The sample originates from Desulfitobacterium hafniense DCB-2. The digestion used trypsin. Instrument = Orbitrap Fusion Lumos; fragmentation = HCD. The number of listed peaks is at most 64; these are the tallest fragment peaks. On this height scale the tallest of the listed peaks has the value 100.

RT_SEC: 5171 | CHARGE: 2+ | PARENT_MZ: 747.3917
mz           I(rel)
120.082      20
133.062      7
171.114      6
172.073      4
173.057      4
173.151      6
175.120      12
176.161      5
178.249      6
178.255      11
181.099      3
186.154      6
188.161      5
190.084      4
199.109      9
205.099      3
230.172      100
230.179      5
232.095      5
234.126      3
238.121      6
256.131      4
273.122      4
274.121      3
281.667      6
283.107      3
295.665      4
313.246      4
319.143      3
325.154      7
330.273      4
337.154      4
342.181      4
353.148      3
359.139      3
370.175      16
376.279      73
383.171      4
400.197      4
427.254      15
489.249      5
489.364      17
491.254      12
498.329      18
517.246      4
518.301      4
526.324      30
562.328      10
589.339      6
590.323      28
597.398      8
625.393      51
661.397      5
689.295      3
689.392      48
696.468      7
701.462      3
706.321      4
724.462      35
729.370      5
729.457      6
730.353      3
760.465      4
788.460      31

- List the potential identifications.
  (+229.16)-M(+15.99)NVVVPTGNFGN, 0.99

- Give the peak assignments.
  133.062 y(1), 190.084 y(2), 337.154 y(3), 706.321 y(7), 491.254 b(2), 590.323 b(3), 689.392 b(4), 788.460 b(5), 172.073 y(2)-H2O, 173.057 y(2)-NH3, 319.143 y(3)-H2O, 689.295 y(7)-NH3, 427.254 b(2)-CH4SO, 526.324 b(3)-CH4SO, 625.393 b(4)-CH4SO, 724.462 b(5)-CH4SO, 562.328 a(3), 661.397 a(4), 760.465 a(5), 238.121 int. PTG-H2O, 256.131 int. PTG, 273.122 int. TGN, 370.175 int. PTGN, 517.246 int. PTGNF, 120.082 imm. F, 230.172 intact tag